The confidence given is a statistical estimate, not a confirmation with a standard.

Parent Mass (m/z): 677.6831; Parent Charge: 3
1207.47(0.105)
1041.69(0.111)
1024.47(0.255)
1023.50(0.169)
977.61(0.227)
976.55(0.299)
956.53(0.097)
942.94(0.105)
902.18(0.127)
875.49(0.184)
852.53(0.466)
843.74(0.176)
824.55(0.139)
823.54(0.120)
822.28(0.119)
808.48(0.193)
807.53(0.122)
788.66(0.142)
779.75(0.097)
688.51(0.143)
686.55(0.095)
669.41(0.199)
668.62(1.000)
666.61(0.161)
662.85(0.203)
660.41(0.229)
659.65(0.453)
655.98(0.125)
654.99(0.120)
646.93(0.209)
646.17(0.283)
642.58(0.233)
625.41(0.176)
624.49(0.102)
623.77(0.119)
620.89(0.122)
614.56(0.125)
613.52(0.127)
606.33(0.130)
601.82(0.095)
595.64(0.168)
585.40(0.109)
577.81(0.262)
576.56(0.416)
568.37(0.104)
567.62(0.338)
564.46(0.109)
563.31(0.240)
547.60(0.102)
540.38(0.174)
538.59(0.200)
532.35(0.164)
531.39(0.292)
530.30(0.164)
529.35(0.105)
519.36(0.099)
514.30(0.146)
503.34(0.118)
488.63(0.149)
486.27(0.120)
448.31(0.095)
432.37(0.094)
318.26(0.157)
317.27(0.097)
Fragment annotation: y7 875.49 | y8 976.55 | y9++ 538.59 | y10++ 595.64 | y11++ 623.77 | y14++ 788.66 | y15++ 852.53 | y16++ 902.18 | b5 585.40 | b6 686.55 | b9 956.53 | b15++ 822.28 | b17++ 942.94 | b8-H2O 824.55 | y8 isotope 977.61
Hits:
  (+57.02)-GNVKETVGNVTDNKELEK (likely, 75%)

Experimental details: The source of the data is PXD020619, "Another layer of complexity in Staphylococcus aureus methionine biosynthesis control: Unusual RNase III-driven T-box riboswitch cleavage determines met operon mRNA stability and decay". The analysed material came from Staphylococcus aureus subsp. aureus str. Newman. Experimental condition: strain: Newman; material: cells; medium: chemically defined medium without methionine; treatment: methionine addition after methionine deprivation; dose: 10 mM methionine; time: 240 min after methionine addition; method: Orbitrap Elite, label-free. Peptides were generated by digestion with trypsin. The fragmentation method was CID. MS2 resolution: low (0.5 m/z tolerance).